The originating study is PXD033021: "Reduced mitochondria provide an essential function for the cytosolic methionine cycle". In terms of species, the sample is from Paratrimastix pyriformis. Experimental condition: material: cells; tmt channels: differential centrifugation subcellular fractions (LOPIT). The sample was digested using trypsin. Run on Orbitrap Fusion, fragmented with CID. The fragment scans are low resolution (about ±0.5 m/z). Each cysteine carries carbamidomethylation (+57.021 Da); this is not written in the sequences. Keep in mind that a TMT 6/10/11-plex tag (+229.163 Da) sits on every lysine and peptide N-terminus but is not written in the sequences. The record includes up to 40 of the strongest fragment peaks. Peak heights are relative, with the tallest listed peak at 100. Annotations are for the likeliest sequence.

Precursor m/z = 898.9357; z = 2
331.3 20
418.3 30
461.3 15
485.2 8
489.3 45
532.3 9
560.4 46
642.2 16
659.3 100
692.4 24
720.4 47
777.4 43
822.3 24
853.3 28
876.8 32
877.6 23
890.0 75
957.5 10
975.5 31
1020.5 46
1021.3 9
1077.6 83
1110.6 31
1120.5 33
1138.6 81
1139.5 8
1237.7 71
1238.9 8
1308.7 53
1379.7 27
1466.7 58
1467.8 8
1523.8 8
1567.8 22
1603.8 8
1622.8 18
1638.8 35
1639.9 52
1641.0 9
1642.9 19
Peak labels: 659.3 y6, 822.3 y7 +Y, 1020.5 y9 +PT, 1077.6 y10 +G, 1237.7 y11 +C, 1308.7 y12 +A, 1379.7 y13 +A, 1466.7 y14 +S, 418.3 b2 +TS, 489.3 b3 +A, 560.4 b4 +A, 720.4 b5 +C, 777.4 b6 +G, 975.5 b8 +PT, 1138.6 b9 +Y, 1523.8 b13, 1622.8 b14 +V, 957.5 b8-H2O, 1120.5 b9-H2O, 461.3 a3, 532.3 a4, 692.4 a5, 331.3 y3 or b1, 890.0 prec-H2O++, 1021.3 y9 13C, 1139.5 b9 13C, 1238.9 y11 13C, 1467.8 y14 13C
Putative peptide: TSAACGPTYPCAGVR, firm, 99%
Modifications: only the fixed ones | Formula: C72[13C]4H122N21[15N]O24S2 | Precursor mass error: +1.1 ppm | Share of listed intensity explained: 78% | Neutral mass: 1795.857 Da